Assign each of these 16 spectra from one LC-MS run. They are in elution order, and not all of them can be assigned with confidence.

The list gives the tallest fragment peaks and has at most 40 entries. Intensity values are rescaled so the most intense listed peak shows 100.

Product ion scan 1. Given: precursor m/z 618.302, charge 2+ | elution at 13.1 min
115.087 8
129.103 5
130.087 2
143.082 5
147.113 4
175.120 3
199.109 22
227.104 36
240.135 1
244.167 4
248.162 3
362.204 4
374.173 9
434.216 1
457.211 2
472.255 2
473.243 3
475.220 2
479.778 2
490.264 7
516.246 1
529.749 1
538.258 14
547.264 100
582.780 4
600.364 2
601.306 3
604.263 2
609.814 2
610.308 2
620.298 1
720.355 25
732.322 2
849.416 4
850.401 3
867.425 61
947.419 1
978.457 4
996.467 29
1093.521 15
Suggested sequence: AAPEFTEQNTK
Match probability: 99%
Other candidates: none in contention
Molecular formula: C53H82N14O20
Protein: ATP synthase subunit beta (atpD, Q72E04)
Residues whose order the peaks leave open: T6-E7
Assigned peaks: 147.11 (y1 +K), 248.16 (y2 +T), 362.20 (y3 +N), 490.26 (y4 +Q), 720.36 (y6 +TE), 867.43 (y7 +F), 434.22 (y7^2), 996.47 (y8 +E), 1093.52 (y9 +P), 547.26 (y9^2), 582.78 (y10^2 +A), 143.08 (b2 +AA), 240.14 (b3 +P), 516.25 (b5 +EF), 129.10 (y1-H2O), 130.09 (y1-NH3), 472.26 (y4-H2O), 849.42 (y7-H2O), 850.40 (y7-NH3), 978.46 (y8-H2O), 538.26 (y9-H2O^2), 115.09 (a2), 199.11 (internal PE-CO), 227.10 (internal PE), 374.17 (internal PEF), 475.22 (internal PEFT), 604.26 (internal PEFTE), 732.32 (internal PEFTEQ)

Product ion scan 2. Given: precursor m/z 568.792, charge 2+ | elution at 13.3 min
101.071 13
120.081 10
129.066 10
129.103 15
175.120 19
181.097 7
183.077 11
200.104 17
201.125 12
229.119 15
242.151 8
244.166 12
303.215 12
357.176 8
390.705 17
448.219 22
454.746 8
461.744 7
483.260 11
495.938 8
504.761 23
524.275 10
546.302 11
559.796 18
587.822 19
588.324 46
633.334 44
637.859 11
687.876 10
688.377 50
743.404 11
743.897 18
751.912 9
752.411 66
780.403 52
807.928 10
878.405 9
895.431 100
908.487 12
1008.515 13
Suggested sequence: GAIDFSNEKR
Match probability: 99%
Other candidates: none in contention
Molecular formula: C48H77N15O17
Protein: dUTP diphosphatase (dut, Q6LYB6)
Residues whose order the peaks leave open: G1-A2, N7-E8
Assigned peaks: 175.12 (y1 +R), 303.22 (y2 +K), 546.30 (y4 +NE), 633.33 (y5 +S), 780.40 (y6 +F), 390.71 (y6^2), 895.43 (y7 +D), 448.22 (y7^2), 1008.52 (y8 +I), 504.76 (y8^2), 129.07 (b2 +GA), 242.15 (b3 +I), 357.18 (b4 +D), 878.41 (y7-NH3), 101.07 (a2), 201.13 (internal ID-CO), 229.12 (internal ID), 120.08 (imm. F)

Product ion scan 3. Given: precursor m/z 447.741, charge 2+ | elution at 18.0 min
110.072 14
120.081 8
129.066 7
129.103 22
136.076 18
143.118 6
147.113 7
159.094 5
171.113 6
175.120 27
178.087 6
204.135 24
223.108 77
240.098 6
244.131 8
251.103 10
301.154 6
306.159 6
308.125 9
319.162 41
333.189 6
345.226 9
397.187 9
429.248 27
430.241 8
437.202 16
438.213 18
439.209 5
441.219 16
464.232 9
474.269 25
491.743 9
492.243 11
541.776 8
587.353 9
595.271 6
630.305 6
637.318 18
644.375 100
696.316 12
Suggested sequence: SYGIEVAR
Match probability: 99%
Other candidates: none in contention
Molecular formula: C39H63N11O13
Protein: DNA mismatch repair protein MutS (mutS, P61666)
Residues whose order the peaks leave open: S1-Y2, V6-A7
Assigned peaks: 175.12 (y1 +R), 345.23 (y3 +VA), 474.27 (y4 +E), 587.35 (y5 +I), 644.38 (y6 +G), 251.10 (b2 +SY), 308.13 (b3 +G), 223.11 (a2), 143.12 (internal GI-CO), 171.11 (internal GI), 136.08 (imm. Y)

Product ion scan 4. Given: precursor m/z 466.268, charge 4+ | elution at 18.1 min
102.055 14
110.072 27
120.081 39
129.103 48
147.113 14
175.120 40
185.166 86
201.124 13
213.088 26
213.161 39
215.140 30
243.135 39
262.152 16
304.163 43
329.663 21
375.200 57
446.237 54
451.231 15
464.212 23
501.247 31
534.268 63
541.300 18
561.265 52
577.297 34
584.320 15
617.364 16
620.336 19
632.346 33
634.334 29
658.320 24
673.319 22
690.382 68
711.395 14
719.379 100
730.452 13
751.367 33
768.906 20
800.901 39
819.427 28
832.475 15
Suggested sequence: IVLDLDKGPDGHEVVKK
Match probability: 90%
Other candidates: none in contention
Molecular formula: C83H140N22O26
Protein: Conserved domain protein (DVU_2326, Q729M4)
Residues whose order the peaks leave open: I1-V2, L5-K16
Assigned peaks: 147.11 (y1 +K), 711.40 (y13^2), 768.91 (y14^2 +D), 213.16 (b2 +IV), 129.10 (y1-H2O), 185.17 (a2), 102.06 (imm. E), 110.07 (imm. H)
Probably co-isolated: IEIISDSR (2+, m/z 466.76): 175.12 (y1), 243.14 (b2), 262.15 (y2), 464.21 (y4), 577.30 (y5), 690.38 (y6), 819.43 (y7)

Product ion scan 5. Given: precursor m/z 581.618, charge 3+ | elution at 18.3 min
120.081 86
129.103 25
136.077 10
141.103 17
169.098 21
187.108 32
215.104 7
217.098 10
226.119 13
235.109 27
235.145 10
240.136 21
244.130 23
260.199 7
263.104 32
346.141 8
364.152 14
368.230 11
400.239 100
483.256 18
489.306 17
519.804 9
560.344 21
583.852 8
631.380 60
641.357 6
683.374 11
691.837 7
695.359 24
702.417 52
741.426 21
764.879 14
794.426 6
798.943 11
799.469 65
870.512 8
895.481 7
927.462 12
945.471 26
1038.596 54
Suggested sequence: DVFGYEHTVPTHQGR
Match probability: 90%
Other candidates: none in contention
Molecular formula: C77H111N23O24
Protein: Tryptophanase (tnaA, Q729Z3)
Residues whose order the peaks leave open: D1-V2, F3-H7, P10-R15
Assigned peaks: 695.36 (y6), 794.43 (y7 +V), 895.48 (y8 +T), 764.88 (y13^2), 215.10 (b2 +DV), 187.11 (a2), 120.08 (imm. F), 136.08 (imm. Y)
Probably co-isolated: FDTVDKPAAPAAATQLK (3+, m/z 581.98): 260.20 (y2), 263.10 (b2), 364.15 (b3), 489.31 (y4), 560.34 (y5), 631.38 (y6), 702.42 (y7), 799.47 (y8), 870.51 (y9), 945.47 (b9), 1038.60 (y11)

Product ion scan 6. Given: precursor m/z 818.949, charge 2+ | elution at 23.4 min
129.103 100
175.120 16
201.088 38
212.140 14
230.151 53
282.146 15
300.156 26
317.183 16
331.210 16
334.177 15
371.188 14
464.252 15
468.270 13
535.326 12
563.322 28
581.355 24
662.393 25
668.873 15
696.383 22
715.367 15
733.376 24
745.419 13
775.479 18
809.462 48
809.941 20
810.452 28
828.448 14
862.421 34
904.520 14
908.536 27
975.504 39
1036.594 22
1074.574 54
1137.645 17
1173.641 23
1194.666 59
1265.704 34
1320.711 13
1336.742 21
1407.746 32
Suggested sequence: TKSFVVIEKTENLE
Match probability: 99%
Other candidates: none in contention
Molecular formula: C73H121N17O25
Protein: Small ribosomal subunit protein uS17 (rps17, Q6LXE4)
Residues whose order the peaks leave open: T1-K2, K9-L13
Assigned peaks: 733.38 (y6), 862.42 (y7 +E), 975.50 (y8 +I), 1074.57 (y9 +V), 1173.64 (y10 +V), 1320.71 (y11 +F), 1407.75 (y12 +S), 230.15 (b2 +TK), 317.18 (b3 +S), 464.25 (b4 +F), 563.32 (b5 +V), 662.39 (b6 +V), 775.48 (b7 +I), 904.52 (b8 +E), 745.42 (b13^2), 715.37 (y6-H2O), 212.14 (b2-H2O), 300.16 (b3-NH3), 535.33 (a5), 809.94 (precursor-H2O^2), 334.18 (internal SFV)

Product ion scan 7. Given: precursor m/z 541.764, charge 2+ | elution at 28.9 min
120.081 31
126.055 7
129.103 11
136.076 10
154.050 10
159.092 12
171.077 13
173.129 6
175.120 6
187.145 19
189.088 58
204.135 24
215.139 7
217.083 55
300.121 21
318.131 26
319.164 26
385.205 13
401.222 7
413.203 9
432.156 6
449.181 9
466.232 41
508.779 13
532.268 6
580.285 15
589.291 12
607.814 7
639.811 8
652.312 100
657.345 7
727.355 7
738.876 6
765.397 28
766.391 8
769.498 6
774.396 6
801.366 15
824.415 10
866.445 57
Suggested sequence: SETIWFDGK
Match probability: 99%
Other candidates: none in contention
Molecular formula: C50H71N11O16
Protein: Branched-chain-amino-acid aminotransferase (ilvE, Q725L6)
Residues whose order the peaks leave open: S1-E2, G8-K9
Assigned peaks: 204.14 (y2 +GK), 319.16 (y3 +D), 466.23 (y4 +F), 652.31 (y5 +W), 765.40 (y6 +I), 866.45 (y7 +T), 217.08 (b2 +SE), 318.13 (b3 +T), 129.10 (y1-H2O), 300.12 (b3-H2O), 413.20 (b4-H2O), 189.09 (a2), 187.15 (internal TI-CO), 215.14 (internal TI), 401.22 (internal TIW), 449.18 (internal WFD), 120.08 (imm. F), 159.09 (imm. W)
Probably co-isolated: RGGGGFGPDPFGGFSGR (3+, m/z 542.26): 175.12 (y1), 532.27 (b6), 580.29 (y6), 589.29 (b7), 727.36 (y7), 801.37 (b9)

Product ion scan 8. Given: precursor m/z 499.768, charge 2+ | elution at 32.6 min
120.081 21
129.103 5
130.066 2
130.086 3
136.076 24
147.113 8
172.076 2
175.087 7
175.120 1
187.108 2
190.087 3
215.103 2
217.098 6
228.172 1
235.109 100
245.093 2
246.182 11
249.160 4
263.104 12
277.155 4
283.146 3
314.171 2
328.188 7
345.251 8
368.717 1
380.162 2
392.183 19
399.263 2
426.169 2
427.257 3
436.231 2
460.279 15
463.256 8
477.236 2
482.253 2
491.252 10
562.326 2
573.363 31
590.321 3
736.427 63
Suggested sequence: DFYLDVVK
Match probability: 99%
Other candidates: none in contention
Molecular formula: C48H71N9O14
Protein: Membrane protein, Bmp family (DVU_1067, Q72D62)
Residues whose order the peaks leave open: D1-F2
Assigned peaks: 147.11 (y1 +K), 246.18 (y2 +V), 345.25 (y3 +V), 460.28 (y4 +D), 573.36 (y5 +L), 736.43 (y6 +Y), 368.72 (y6^2), 263.10 (b2 +DF), 426.17 (b3 +Y), 129.10 (y1-H2O), 130.09 (y1-NH3), 228.17 (y2-H2O), 245.09 (b2-H2O), 235.11 (a2), 491.25 (precursor-NH3^2), 187.11 (internal DV-CO), 215.10 (internal DV), 249.16 (internal YL-CO), 277.16 (internal YL), 314.17 (internal DVV), 328.19 (internal LDV), 392.18 (internal YLD), 427.26 (internal LDVV), 120.08 (imm. F), 136.08 (imm. Y)

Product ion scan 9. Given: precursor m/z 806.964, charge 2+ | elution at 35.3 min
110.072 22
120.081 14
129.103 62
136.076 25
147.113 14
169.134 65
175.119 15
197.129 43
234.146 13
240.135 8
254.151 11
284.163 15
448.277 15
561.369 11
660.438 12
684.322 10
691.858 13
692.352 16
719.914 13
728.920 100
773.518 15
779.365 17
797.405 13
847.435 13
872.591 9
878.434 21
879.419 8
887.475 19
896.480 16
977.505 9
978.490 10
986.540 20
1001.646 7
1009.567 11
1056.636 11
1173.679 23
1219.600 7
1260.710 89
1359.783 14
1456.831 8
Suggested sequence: GVPVSGDEVIVLTISK
Match probability: 99%
Other candidates: none in contention
Molecular formula: C72H125N17O24
Protein: DNA-directed RNA polymerase subunit Rpo3 (rpoD, Q6LXM8)
Residues whose order the peaks leave open: G1-V2, G6-E8, T13-I14
Assigned peaks: 147.11 (y1 +K), 234.15 (y2 +S), 448.28 (y4 +TI), 561.37 (y5 +L), 660.44 (y6 +V), 773.52 (y7 +I), 872.59 (y8 +V), 1173.68 (y11 +GDE), 1260.71 (y12 +S), 1359.78 (y13 +V), 1456.83 (y14 +P), 728.92 (y14^2), 254.15 (b3 +GVP), 719.91 (y14-H2O^2), 129.10 (a2), 169.13 (internal VP-CO), 197.13 (internal VP), 284.16 (internal PVS)

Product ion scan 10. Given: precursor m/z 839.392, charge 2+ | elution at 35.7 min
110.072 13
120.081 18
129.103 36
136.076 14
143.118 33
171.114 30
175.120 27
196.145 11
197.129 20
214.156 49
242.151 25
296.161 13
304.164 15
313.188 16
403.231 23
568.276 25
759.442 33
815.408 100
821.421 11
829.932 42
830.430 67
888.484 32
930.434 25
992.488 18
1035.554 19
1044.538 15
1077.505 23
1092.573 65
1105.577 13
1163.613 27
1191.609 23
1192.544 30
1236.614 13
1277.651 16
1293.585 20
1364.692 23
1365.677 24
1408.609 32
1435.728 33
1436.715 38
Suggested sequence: GIVDTDFDPEWVER
Match probability: 99%
Other candidates: none in contention
Molecular formula: C75H108N18O26
Protein: Phosphomannomutase (DVU_0685, Q72E93)
Residues whose order the peaks leave open: G1-I2, P9-W11
Assigned peaks: 175.12 (y1 +R), 304.16 (y2 +E), 403.23 (y3 +V), 815.41 (y6 +PEW), 930.43 (y7 +D), 1077.51 (y8 +F), 1192.54 (y9 +D), 1293.59 (y10 +T), 1408.61 (y11 +D), 171.11 (b2 +GI), 143.12 (a2), 120.08 (imm. F)
Probably co-isolated: QIASNAGFEGSIVVER (2+, m/z 838.94): 242.15 (b2), 313.19 (b3), 759.44 (y7), 888.48 (y8), 1035.55 (y9), 1092.57 (y10), 1163.61 (y11), 1277.65 (y12), 1364.69 (y13), 1435.73 (y14)

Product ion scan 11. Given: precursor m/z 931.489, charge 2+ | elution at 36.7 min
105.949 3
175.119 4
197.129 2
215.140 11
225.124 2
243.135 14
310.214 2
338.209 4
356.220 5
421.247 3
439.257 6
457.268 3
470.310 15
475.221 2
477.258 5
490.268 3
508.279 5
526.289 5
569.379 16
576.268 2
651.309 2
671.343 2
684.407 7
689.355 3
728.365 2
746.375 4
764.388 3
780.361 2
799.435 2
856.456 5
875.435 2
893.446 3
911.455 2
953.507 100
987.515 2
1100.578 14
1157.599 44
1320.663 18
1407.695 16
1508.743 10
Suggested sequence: GTLFLDEVGELSPSAQAK
Match probability: 60%
Other candidates: none in contention
Assigned peaks: 987.52 (y10), 875.44 (b8), 671.34 (y7-NH3)
Probably co-isolated: ELLTSYGFPGDDVPVVR (2+, m/z 932.48): 175.12 (y1), 243.14 (b2), 356.22 (b3), 457.27 (b4), 470.31 (y4), 569.38 (y5), 684.41 (y6), 799.44 (y7), 856.46 (y8), 911.46 (b8), 953.51 (y9), 1100.58 (y10), 1157.60 (y11), 1320.66 (y12), 1407.70 (y13), 1508.74 (y14)

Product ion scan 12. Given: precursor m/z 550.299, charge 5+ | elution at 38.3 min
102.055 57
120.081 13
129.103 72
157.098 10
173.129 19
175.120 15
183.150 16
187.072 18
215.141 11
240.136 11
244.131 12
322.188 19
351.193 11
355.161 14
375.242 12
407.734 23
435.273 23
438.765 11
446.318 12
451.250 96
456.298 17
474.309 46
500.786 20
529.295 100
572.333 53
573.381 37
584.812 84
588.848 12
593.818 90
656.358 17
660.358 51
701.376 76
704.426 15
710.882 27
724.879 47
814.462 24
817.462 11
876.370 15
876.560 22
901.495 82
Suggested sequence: KVFVVMDKSGIDEIEGVSIEHLFR
Match probability: 99%
Other candidates: none in contention
Molecular formula: C124H199N31O37S
Protein: Transcriptional regulator GfcR (gfcR, Q6M139)
Residues whose order the peaks leave open: K1-F3, D7-D12
Assigned peaks: 175.12 (y1 +R), 322.19 (y2 +F), 435.27 (y3 +L), 572.33 (y4 +H), 701.38 (y5 +E), 351.19 (y5^2), 814.46 (y6 +I), 407.73 (y6^2), 901.50 (y7 +S), 451.25 (y7^2), 500.79 (y8^2 +V), 529.30 (y9^2 +G), 593.82 (y10^2 +E), 375.24 (b3 +KVF), 474.31 (b4 +V), 573.38 (b5 +V), 704.43 (b6 +M), 660.36 (b12^2), 724.88 (b13^2 +E), 584.81 (y10-H2O^2), 456.30 (b4-H2O), 446.32 (a4), 129.10 (internal GV-CO), 157.10 (internal GV), 187.07 (internal EG), 244.13 (internal DK), 102.06 (imm. E), 120.08 (imm. F)

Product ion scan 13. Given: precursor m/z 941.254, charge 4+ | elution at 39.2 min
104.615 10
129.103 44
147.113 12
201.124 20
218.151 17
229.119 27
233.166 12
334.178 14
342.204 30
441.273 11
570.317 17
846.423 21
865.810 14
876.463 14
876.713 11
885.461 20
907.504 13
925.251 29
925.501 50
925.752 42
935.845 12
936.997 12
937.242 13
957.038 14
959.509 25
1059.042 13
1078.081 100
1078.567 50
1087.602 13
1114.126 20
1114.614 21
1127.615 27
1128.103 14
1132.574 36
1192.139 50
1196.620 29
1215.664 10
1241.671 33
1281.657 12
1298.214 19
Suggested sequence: FLM(ox)DESKDVNINIGEKVSVLNAEIKLADIEAEAK
Match probability: 90%
Other candidates: none in contention
Molecular formula: C164H273N41O57S
Protein: S-layer protein (slp, Q6M088)
Residues whose order the peaks leave open: F1-I13, G14-K16, S18-E23, A27-E32
Assigned peaks: 147.11 (y1 +K), 218.15 (y2 +A), 846.42 (y8), 959.51 (y9 +L), 1087.60 (y10 +K), 907.50 (y17^2), 957.04 (y18^2 +V), 1114.13 (y21^2 +GEK), 1281.66 (b23^2), 129.10 (y1-H2O), 201.12 (y2-NH3), 1059.04 (b19-H2O^2), 233.17 (a2), 925.25 (precursor-CH4SO^4), 937.00 (precursor-NH3^4), 925.50 (precursor-CH4SO^4+i), 925.75 (precursor-CH4SO^4+2i), 937.24 (precursor-NH3^4+i)

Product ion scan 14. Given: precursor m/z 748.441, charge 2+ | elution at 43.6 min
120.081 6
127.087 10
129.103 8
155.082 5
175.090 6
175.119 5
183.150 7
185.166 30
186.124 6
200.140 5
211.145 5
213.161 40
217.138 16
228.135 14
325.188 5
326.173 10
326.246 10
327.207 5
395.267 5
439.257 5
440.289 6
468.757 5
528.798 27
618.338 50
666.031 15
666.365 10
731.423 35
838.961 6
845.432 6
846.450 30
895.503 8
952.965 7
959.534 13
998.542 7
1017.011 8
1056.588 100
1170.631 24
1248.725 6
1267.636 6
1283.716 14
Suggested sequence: LVLNPLDLPAFQR
Match probability: 99%
Other candidates: none in contention
Molecular formula: C70H114N18O18
Protein: DNA 3'-5' helicase (DVU_0156, Q72FQ7)
Residues whose order the peaks leave open: L1-V2, P9-Q12
Assigned peaks: 175.12 (y1 +R), 618.34 (y5), 731.42 (y6 +L), 846.45 (y7 +D), 959.53 (y8 +L), 1056.59 (y9 +P), 528.80 (y9^2), 1170.63 (y10 +N), 1283.72 (y11 +L), 213.16 (b2 +LV), 326.25 (b3 +L), 440.29 (b4 +N), 185.17 (a2), 183.15 (internal PL-CO), 200.14 (internal LN-CO), 211.15 (internal PL), 228.14 (internal LN), 325.19 (internal LNP), 326.17 (internal PLD), 439.26 (internal PLDL), 120.08 (imm. F)

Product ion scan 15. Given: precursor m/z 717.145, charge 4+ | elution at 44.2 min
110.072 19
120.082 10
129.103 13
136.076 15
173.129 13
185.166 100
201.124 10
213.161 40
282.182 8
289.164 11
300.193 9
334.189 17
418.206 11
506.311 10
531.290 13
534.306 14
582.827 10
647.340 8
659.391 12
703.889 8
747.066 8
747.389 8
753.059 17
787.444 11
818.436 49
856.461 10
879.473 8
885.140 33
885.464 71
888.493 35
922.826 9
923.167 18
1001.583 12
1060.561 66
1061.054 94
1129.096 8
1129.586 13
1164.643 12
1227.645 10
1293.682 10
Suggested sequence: VLSLPVHPSVSLDDIEYITQKIENR
Match probability: 99%
Other candidates: none in contention
Molecular formula: C128H209N33O41
Protein: DegT/DnrJ/EryC1/StrS aminotransferase (aspB-like1, Q6M0C0)
Residues whose order the peaks leave open: P5-V6, P8-D14, N24-R25
Assigned peaks: 289.16 (y2 +NR), 418.21 (y3 +E), 531.29 (y4 +I), 659.39 (y5 +K), 787.44 (y6 +Q), 888.49 (y7 +T), 1001.58 (y8 +I), 1164.64 (y9 +Y), 582.83 (y9^2), 1293.68 (y10 +E), 647.34 (y10^2), 703.89 (y11^2 +I), 1060.56 (y18^2), 1129.10 (y19^2 +H), 753.06 (y19^3), 818.44 (y21^3 +PV), 885.14 (y23^3 +SL), 922.83 (y24^3 +L), 213.16 (b2 +VL), 300.19 (b3 +S), 282.18 (b3-H2O), 506.31 (b10-H2O^2), 185.17 (a2), 173.13 (internal LS-CO), 201.12 (internal LS), 334.19 (internal PVH), 110.07 (imm. H), 136.08 (imm. Y), 923.17 (y24^3+i), 1061.05 (y18^2+i)

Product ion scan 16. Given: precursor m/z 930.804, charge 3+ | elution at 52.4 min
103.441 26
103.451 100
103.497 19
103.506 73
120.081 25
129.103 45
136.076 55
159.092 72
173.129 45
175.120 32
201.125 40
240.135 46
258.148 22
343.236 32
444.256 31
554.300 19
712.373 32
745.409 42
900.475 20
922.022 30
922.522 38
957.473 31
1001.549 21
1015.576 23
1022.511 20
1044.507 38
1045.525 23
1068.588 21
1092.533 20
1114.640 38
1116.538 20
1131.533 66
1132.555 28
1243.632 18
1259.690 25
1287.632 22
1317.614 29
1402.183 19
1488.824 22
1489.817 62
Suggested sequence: ILTALVNDEVLEYWSSGSTTMYGLK
Match probability: 90%
Other candidates: none in contention
Molecular formula: C126H196N28O41S
Protein: Protein DsvD (dsvD, Q46582)
Residues whose order the peaks leave open: I1-V10, L11-Y13, G17-T19, T20-K25
Assigned peaks: 712.37 (y6), 957.47 (y9 +GST), 1044.51 (y10 +S), 1131.53 (y11 +S), 1317.61 (y12 +W), 1068.59 (b10), 129.10 (y1-H2O), 136.08 (imm. Y), 159.09 (imm. W)

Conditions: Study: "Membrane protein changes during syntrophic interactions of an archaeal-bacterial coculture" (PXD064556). Species listed for the study: Nitratidesulfovibrio vulgaris str. Hildenborough and Methanococcus maripaludis S2. The study examines how membrane proteins change when the methanogenic archaeon Methanococcus maripaludis grows in syntrophic coculture with the bacterium Desulfovibrio vulgaris. Monocultures of each partner and cocultures were grown anaerobically in CCMA medium to stationary phase, in 5 biological replicates each, and analysed by label-free proteomics. The protease here was trypsin. These are HCD spectra acquired on Orbitrap Exploris 480.